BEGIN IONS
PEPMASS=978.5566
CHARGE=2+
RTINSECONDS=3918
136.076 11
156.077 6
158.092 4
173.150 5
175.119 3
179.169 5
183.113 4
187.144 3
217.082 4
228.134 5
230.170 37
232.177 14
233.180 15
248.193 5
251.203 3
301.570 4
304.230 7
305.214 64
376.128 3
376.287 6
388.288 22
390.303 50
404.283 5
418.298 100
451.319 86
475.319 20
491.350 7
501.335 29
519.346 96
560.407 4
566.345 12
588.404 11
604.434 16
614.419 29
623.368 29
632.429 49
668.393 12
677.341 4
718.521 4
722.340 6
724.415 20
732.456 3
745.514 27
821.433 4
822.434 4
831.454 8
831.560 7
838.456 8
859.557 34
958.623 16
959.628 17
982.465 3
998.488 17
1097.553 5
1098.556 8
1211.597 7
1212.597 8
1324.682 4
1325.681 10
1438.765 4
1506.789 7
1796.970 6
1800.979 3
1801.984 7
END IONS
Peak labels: 418.30 b1; 519.35 b2; 451.32 y1; 305.21 whole tag; 390.30 a1; 632.43 b3; 859.56 b5; 623.37 y3; 501.34 b2-H2O; 614.42 b3-H2O; 745.51 b4; 724.42 y4; 959.63 b6 isotope; 998.49 y6; 958.62 b6; 604.43 a3; 566.35 y2; 838.46 y5; 1212.60 y8 isotope; 491.35 a2; 1211.60 y8; 831.56 a5; 228.13 internal LN; 1097.55 y7; 1324.68 y9; 821.43 y5-NH3; 376.13 internal C[Carbamidomethyl]NT
ID: [TMTpro]-LTILNVC[Carbamidomethyl]NTGDK[TMTpro]
Est. probability: 99%
Precursor error: -1.0 ppm
Residues the ladder does not order: none

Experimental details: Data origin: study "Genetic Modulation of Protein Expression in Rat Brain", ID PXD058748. This one is from Rattus norvegicus. Sample details: material: whole brain. For digestion, trypsin was used. MS2 spectra: HCD, acquired on Orbitrap Fusion.